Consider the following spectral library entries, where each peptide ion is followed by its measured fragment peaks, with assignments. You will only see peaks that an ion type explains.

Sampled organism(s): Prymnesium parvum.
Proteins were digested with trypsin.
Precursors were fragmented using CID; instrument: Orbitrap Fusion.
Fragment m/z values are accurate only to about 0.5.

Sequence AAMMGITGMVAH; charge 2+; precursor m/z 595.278
274.16 (26) [b3]  326.22 (15) [y3]  377.17 (9) [a4]  405.18 (20) [b4]  457.28 (18) [y4]  462.17 (20) [b5]
514.28 (92) [y5]  524.23 (45) [y10^2]  547.32 (12) [a6]  575.32 (73) [b6]  586.29 (24) [p-H2O^2]  615.30 (100) [y6]
658.40 (17) [b7-H2O]  676.35 (58) [b7]  728.45 (25) [y7]  733.33 (12) [b8]  785.40 (96) [y8]  864.41 (16) [b9]
916.46 (38) [y9]  945.39 (13) [b10-H2O]  1047.61 (8) [y10]
Certainty: 99%

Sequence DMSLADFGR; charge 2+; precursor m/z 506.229
219.10 (80) [a2]  247.04 (69) [b2]  334.11 (47) [b3]  379.14 (33) [y3]  429.12 (66) [b4-H2O]  447.14 (47) [b4]
494.21 (87) [y4]  500.29 (53) [b5-H2O]  518.19 (27) [b5]  565.32 (100) [y5]  678.42 (26) [y6]  765.40 (71) [y7]
Certainty: 99%

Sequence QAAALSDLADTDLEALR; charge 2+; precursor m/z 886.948
325.10 (19) [b4-NH3]  342.20 (12) [b4]  359.17 (12) [y3]  438.21 (29) [b5-NH3]  455.25 (12) [b5]  488.29 (21) [y4]
601.42 (14) [y5]  640.35 (18) [b7-NH3]  657.25 (12) [b7]  716.52 (25) [y6 or y13^2]  770.46 (21) [b8]  787.39 (11) [y15^2]
817.50 (33) [y7]  824.42 (16) [b9-NH3]  841.47 (32) [b9]  877.98 (84) [p-H2O^2]  932.56 (72) [y8]  933.56 (29) [y8+i]
956.39 (11) [b10]  1003.56 (100) [y9]  1004.52 (23) [y9+i]  1116.62 (39) [y10]  1117.54 (15) [y10+i]  1231.66 (39) [y11]
1232.80 (11) [y11+i]  1318.70 (88) [y12]  1319.74 (40) [y12+i]  1431.81 (22) [y13]  1432.81 (18) [y13+i]  1502.75 (11) [y14]
Certainty: 99%

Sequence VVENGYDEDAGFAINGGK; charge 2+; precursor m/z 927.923
358.22 (16) [y4-NH3]  375.28 (58) [y4]  488.29 (43) [y5]  542.35 (11) [y6-NH3]  559.29 (98) [y6]  645.34 (18) [b6-NH3]
706.45 (31) [y7]  763.44 (100) [y8]  764.30 (25) [y8+i]  777.35 (23) [b7]  828.89 (63) [y16^2]  834.46 (58) [y9]
888.42 (10) [b8-H2O]  906.58 (16) [b8]  918.94 (42) [p-H2O^2]  949.50 (48) [y10]  1021.39 (25) [b9]  1074.56 (12) [b10-H2O]
1078.56 (33) [y11]  1092.52 (25) [b10]  1149.44 (20) [b11]  1193.54 (100) [y12]  1296.51 (48) [b12]  1349.52 (12) [b13-H2O]
1356.60 (36) [y13]  1367.61 (26) [b13]  1413.63 (47) [y14]  1462.79 (14) [b14-H2O]  1480.69 (55) [b14]  1527.65 (28) [y15]
1594.80 (11) [b15]  1656.68 (10) [y16]
Certainty: 99%